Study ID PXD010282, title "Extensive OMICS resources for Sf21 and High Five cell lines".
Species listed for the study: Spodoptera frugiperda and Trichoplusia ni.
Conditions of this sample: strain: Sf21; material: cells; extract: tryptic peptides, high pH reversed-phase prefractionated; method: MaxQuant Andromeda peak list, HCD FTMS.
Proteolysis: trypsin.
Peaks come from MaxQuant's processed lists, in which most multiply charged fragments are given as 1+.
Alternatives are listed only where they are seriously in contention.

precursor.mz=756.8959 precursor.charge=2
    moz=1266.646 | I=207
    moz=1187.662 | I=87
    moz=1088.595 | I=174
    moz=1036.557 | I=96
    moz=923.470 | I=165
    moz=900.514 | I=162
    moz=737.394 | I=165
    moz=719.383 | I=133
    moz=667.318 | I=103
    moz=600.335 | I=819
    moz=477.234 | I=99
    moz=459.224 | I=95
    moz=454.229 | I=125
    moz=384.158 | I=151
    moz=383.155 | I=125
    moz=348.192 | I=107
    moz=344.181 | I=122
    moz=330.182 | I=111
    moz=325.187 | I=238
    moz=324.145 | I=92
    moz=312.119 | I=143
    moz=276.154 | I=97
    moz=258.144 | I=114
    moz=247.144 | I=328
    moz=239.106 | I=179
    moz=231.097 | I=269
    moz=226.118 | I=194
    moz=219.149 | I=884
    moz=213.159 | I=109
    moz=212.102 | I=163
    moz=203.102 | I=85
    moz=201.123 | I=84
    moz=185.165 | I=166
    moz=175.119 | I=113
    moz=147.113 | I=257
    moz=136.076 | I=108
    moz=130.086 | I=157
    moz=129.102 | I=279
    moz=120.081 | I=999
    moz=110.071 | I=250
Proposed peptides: {"FVTEIWHPNIEK": "99%"}
Modifications: none; Chemical formula: C72H105N17O19; Mass error: -0.0 ppm; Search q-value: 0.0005; Measured neutral mass: 1511.777 Da; Order taken from the database: F1-V2, P8-I10
Peak annotations: imm H 110.071, imm F 120.081, y1-H2O+ 129.102, y1-NH3+ 130.086, y1+ 147.113, internal-VT 201.123, internal-TE-CO 203.102, internal-PN 212.102, a2+ 219.149, internal-TE 231.097, b2+ 247.144, y2-H2O+ 258.144, y2+ 276.154, internal-WH 324.145, internal-PNI 325.187, b3-H2O+ 330.182, internal-TEI 344.181, b3+ 348.192, internal-PNIE 454.229, b4-H2O+ 459.224, b4+ 477.234, y5+ 600.335, y6-H2O+ 719.383, y6+ 737.394, y7+ 923.470, y8+ 1036.557, y10+ 1266.646